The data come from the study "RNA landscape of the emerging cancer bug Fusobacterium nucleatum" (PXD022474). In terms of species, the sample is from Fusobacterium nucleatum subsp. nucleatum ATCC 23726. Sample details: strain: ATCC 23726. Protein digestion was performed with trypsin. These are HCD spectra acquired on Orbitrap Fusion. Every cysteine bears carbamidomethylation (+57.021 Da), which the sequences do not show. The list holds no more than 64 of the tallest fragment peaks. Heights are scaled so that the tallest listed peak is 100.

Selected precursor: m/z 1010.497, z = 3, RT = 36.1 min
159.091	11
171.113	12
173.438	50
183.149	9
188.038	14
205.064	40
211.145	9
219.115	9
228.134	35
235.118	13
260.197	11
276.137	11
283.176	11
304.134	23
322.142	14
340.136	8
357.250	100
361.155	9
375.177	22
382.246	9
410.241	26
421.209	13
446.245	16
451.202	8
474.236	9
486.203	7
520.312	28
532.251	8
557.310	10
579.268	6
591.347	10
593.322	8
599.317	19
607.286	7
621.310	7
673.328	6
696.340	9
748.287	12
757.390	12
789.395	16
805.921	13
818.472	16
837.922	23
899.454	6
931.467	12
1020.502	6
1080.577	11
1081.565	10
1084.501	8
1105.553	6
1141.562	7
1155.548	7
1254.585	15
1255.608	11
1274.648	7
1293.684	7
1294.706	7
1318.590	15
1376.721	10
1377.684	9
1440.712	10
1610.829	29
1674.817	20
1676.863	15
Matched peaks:
- imm(W), 159.091
- b2, 171.113
- b3, 228.134
- y2, 260.197
- internal GM[Oxidation]V, 304.134
- internal SYA, 322.142
- y3, 357.250
- internal M[Oxidation]NV, 361.155
- b5-CH4SO, 410.241
- internal SYAV, 421.209
- a5, 446.245
- internal GM[Oxidation]VF, 451.202
- b5, 474.236
- y4, 520.312
- b6-CH4SO, 557.310
- y5, 591.347
- b6, 621.310
- y13-CH4SO++, 757.390
- y13++, 789.395
- y14-CH4SO++, 805.921
- y7, 818.472
- y14++, 837.922
- y9, 1080.577
- b22++, 1255.608
- y11, 1293.684
- y12-CH4SO, 1376.721
- y12, 1440.712
- y14-CH4SO, 1610.829
- y14, 1674.817
Top candidate: GIGM[Oxidation]VFQSYAVWPHM[Oxidation]NVFDNIAYPLK
P(correct): 99%
Intensity explained: 55%; Bonds covered: 14 of 25; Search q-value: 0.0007; Protein match: ABC transporter, ATP-binding protein (HMPREF0397_0119, D5RA84); Neutral mass: 3028.469 Da; Order not fixed by the main ion series: G1-I2, M4-V5, Q7-W12, N16-V17, F18-D19, N20-I21, L25-K26